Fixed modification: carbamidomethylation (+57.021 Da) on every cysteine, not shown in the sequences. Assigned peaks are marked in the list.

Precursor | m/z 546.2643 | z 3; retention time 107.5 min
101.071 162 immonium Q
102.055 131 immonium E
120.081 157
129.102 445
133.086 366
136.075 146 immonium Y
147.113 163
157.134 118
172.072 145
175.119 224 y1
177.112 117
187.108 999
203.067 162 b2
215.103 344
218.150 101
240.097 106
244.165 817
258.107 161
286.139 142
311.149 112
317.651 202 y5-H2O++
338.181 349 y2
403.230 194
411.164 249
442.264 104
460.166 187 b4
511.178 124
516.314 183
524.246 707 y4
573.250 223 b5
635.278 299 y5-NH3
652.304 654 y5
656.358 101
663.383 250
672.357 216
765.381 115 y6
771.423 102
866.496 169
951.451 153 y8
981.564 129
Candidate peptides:
1) SDEQIIDALQGEYR 99%
Modifications: none
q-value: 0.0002
Neutral mass: 1635.771 Da

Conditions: Protease for the digest: trypsin. MS/MS on Q Exactive HF, fragmentation by HCD.